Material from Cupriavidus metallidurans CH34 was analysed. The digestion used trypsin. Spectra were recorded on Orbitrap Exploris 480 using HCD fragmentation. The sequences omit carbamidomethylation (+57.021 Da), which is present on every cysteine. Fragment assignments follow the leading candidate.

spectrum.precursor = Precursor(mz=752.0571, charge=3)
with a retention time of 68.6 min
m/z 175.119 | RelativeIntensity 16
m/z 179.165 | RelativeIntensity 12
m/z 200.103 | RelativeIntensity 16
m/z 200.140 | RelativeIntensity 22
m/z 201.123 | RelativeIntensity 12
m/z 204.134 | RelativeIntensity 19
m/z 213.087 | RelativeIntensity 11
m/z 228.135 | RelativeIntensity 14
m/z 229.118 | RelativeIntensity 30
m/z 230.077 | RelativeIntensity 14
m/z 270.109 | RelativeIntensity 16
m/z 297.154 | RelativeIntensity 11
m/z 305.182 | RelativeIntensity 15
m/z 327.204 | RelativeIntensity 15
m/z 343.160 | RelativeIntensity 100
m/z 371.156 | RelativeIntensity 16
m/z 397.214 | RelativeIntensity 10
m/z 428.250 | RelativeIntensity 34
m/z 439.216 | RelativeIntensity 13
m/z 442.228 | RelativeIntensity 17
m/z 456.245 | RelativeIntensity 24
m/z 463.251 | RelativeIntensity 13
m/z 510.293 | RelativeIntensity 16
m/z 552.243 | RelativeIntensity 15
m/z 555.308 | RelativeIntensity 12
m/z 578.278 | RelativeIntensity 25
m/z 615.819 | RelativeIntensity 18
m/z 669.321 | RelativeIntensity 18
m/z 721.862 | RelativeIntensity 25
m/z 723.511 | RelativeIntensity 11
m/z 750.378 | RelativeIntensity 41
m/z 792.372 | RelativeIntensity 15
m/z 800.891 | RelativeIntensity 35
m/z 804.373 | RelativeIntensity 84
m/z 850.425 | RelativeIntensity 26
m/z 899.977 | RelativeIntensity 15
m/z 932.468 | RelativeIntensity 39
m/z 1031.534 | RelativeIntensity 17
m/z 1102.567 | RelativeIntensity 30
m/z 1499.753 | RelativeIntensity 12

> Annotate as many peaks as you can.
200.103 = internal GAA | 200.140 = internal NL-CO | 201.123 = a2 | 204.134 = y2 | 213.087 = internal PD | 228.135 = internal NL | 229.118 = b2 | 230.077 = internal DN | 270.109 = internal GPD | 305.182 = y3 | 327.204 = internal NLV | 343.160 = b3 | 371.156 = internal TGPD | 428.250 = a4 | 439.216 = b4-NH3 | 442.228 = internal DNLV | 456.245 = b4 | 463.251 = y5 | 555.308 = b5 | 578.278 = y6 | 615.819 = y13++ | 721.862 = y15++ | 750.378 = y16++ | 792.372 = y17-NH3++ | 800.891 = y17++ | 804.373 = y8 | 850.425 = y18++ | 899.977 = y19++ | 932.468 = y9 | 1031.534 = y10 | 1102.567 = y11 | 1499.753 = y16

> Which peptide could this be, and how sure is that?
LDNLVVTGPDGAAVKPEN[Deamidated]ASTGK
Reliability: confident

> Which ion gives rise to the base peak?
The identity of the m/z 343.160 peak is b3: the first 3 residues (LDN), charge 1+.

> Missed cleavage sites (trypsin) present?
It has none.